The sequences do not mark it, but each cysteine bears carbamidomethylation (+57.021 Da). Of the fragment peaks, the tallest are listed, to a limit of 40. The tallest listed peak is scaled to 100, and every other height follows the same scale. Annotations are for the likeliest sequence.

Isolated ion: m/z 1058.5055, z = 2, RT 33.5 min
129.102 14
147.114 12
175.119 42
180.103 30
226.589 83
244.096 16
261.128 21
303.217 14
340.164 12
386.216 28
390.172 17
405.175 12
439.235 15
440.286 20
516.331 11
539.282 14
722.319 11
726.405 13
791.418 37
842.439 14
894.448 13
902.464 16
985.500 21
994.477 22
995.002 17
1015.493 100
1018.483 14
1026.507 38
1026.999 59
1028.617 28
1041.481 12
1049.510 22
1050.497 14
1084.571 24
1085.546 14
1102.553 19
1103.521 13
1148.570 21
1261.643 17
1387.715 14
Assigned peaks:
| m/z | ion |
|---|---|
| 175.119 | y1 |
| 303.217 | y2 |
| 516.331 | y4 |
| 902.464 | y7 |
| 1049.510 | y8 |
| 1148.570 | y9 |
| 1261.643 | y10 |
| 261.128 | b2 |
| 390.172 | b3 |
| 1084.571 | y9-CH4SO |
| 1026.507 | precursor-CH4SO++ |
Candidates: {"LM[Oxidation]EYGNMLVM[Oxidation]EQENVKR": 0.99}
Modifications: oxidation on M2 and oxidation on M10
Monoisotopic mass: 2114.9799 Da
Explained intensity: 26%
Backbone bonds with an ion: 9 of 16
Observed mass: 2114.996 Da
Residues whose order the peaks leave open: L1-M2, Y4-M7, E11-E13, N14-V15

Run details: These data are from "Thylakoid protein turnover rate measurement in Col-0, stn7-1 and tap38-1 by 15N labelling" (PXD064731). Sampled organism(s): Arabidopsis thaliana. Experimental condition: strain: Col-0; genotype: wild type; treatment: 15N metabolic labelling. The proteins were cleaved with trypsin. Instrument: Orbitrap Exploris 240 (fragmentation by HCD).